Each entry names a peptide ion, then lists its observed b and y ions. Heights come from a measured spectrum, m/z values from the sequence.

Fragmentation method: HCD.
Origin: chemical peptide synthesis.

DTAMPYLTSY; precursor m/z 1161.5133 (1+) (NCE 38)
'182.081': 0.242 [y1],
'217.082': 0.364 [b2],
'269.113': 0.485 [y2],
'288.119': 1.000 [b3],
'370.161': 0.091 [y3],
'419.159': 0.121 [b4],
'516.212': 0.091 [b5],
'743.361': 0.061 [y6]

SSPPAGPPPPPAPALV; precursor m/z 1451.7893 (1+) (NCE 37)
'231.170': 0.050 [y2],
'369.177': 0.030 [b4],
'399.260': 0.280 [y4],
'470.297': 0.030 [y5],
'497.235': 0.020 [b6],
'567.350': 0.130 [y6],
'594.288': 0.040 [b7],
'664.403': 1.000 [y7],
'691.341': 0.050 [b8],
'761.456': 0.570 [y8],
'788.394': 0.010 [b9],
'858.508': 0.430 [y9],
'955.561': 0.060 [y10],
'1012.583': 0.010 [y11],
'1277.725': 0.050 [y14]

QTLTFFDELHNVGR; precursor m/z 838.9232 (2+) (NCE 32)
'175.119': 0.180 [y1],
'230.114': 0.280 [b2],
'232.140': 0.230 [y2],
'331.209': 0.090 [y3],
'343.198': 0.100 [b3],
'444.245': 0.050 [b4],
'445.252': 0.350 [y4],
'470.236': 0.050 [y8^2+],
'543.770': 0.120 [y9^2+],
'582.311': 0.470 [y5],
'617.304': 0.120 [y10^2+],
'667.828': 0.130 [y11^2+],
'695.395': 0.220 [y6],
'724.370': 0.090 [y12^2+],
'774.894': 0.060 [y13^2+],
'824.437': 0.480 [y7],
'939.464': 0.610 [y8],
'1086.533': 1.000 [y9],
'1233.601': 0.720 [y10],
'1334.649': 0.670 [y11],
'1447.733': 0.310 [y12]

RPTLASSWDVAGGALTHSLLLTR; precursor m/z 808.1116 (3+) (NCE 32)
'175.119': 0.210 [y1],
'254.161': 0.050 [b2],
'276.167': 0.080 [y2],
'355.209': 0.040 [b3],
'389.251': 0.140 [y3],
'420.259': 0.250 [y7^2+],
'450.240': 0.060 [b8^2+],
'468.293': 0.050 [b4],
'470.782': 0.150 [y8^2+],
'502.335': 0.140 [y4],
'507.754': 0.490 [b9^2+],
'527.324': 0.150 [y9^2+],
'539.330': 0.130 [b5],
'557.288': 0.250 [b10^2+],
'562.843': 0.050 [y10^2+],
'591.354': 0.120 [y11^2+],
'592.807': 0.130 [b11^2+],
'615.419': 0.170 [y5],
'619.864': 0.250 [y12^2+],
'621.317': 0.100 [b12^2+],
'626.362': 0.140 [b6],
'649.828': 0.190 [b13^2+],
'655.383': 0.260 [y13^2+],
'685.347': 0.080 [b14^2+],
'702.451': 0.490 [y6],
'704.917': 0.100 [y14^2+],
'713.394': 0.300 [b7],
'741.889': 0.020 [b15^2+],
'762.431': 0.020 [y15^2+],
'792.412': 0.050 [b16^2+],
'839.510': 0.500 [y7],
'860.942': 0.040 [b17^2+],
'899.473': 0.090 [b8],
'904.458': 0.080 [b18^2+],
'940.557': 0.540 [y8],
'961.000': 0.070 [b19^2+],
'1014.500': 1.000 [b9],
'1017.542': 0.060 [b20^2+],
'1034.563': 0.040 [y20^2+],
'1053.641': 0.270 [y9],
'1074.084': 0.020 [b21^2+],
'1113.569': 0.190 [b10],
'1124.679': 0.080 [y10],
'1133.613': 0.020 [y22^2+],
'1181.700': 0.120 [y11],
'1184.606': 0.150 [b11],
'1238.722': 0.470 [y12],
'1241.627': 0.080 [b12],
'1298.649': 0.090 [b13],
'1309.759': 0.300 [y13],
'1369.686': 0.140 [b14],
'1408.827': 0.020 [y14],
'1482.770': 0.060 [b15],
'1583.818': 0.060 [b16]